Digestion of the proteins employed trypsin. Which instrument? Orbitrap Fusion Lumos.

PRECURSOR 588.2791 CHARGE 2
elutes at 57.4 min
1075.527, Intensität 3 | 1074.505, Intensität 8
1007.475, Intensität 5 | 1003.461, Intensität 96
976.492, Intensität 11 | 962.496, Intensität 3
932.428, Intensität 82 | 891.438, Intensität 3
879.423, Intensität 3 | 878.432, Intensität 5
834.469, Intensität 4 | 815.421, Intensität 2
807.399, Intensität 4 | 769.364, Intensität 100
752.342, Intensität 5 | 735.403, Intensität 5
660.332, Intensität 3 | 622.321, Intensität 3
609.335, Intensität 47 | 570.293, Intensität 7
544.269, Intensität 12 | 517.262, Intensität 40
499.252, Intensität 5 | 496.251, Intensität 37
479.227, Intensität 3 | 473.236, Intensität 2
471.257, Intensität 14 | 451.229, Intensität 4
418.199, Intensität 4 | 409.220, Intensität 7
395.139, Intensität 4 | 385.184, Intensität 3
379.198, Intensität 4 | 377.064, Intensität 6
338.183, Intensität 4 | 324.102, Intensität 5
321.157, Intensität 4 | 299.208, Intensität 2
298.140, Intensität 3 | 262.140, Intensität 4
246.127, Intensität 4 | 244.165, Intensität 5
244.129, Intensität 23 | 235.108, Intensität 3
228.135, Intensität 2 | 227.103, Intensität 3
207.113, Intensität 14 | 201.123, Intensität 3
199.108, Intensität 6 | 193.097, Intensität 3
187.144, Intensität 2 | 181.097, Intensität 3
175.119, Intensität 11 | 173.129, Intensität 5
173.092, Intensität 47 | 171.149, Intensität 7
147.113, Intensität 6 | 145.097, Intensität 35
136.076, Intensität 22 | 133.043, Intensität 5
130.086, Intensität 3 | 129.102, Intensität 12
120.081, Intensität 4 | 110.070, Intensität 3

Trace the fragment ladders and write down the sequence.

Precursor: m/z 588.2791; charge: 2+; neutral mass: 1174.544 Da.

From the C-terminus, the y series, with water plus one proton (19.018) as its origin:
y1 175.119: +156.101 = R
y2 338.183: +163.064 = Y
y3 409.220: +71.037 = A
y4 496.251: +87.031 = S
y5 609.335: +113.084 = L/I
y6 769.364: +160.029 = C(+57.02)
y7 932.428: +163.064 = Y
y8 1003.461: +71.033 = A
y9 1074.505: +71.044 = A
From the last y ion up to MH+: 101.05 = T

b-ion ladder, read starting at the N-terminus, from a single proton (1.007):
b2 173.092: +172.085 = maybe A + T; order not shown
b3 244.129: +71.037 = A

The peptide assignment is TAAYC[+57.0215]LSAYR, for which the calculated mass is 1174.544 Da. The ladders do not distinguish L from I.

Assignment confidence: confident
Peak identities: 769.364 -> y6, 1003.461 -> y8, 932.428 -> y7, 609.335 -> y5, 173.092 -> b2, 496.251 -> y4, 145.097 -> a2, 244.129 -> b3, 136.076 -> imm Y, 207.113 -> AY-CO internal, 175.119 -> y1, 1074.505 -> y9, 409.220 -> y3, 173.129 -> LS-CO internal, 324.102 -> YC[+57.0215] internal, 133.043 -> imm C(cam), 752.342 -> y6-NH3, 395.139 -> AYC[+57.0215] internal, 321.157 -> y2-NH3, 338.183 -> y2, 201.123 -> LS internal, 479.227 -> y4-NH3, 235.108 -> AY internal, 385.184 -> y6++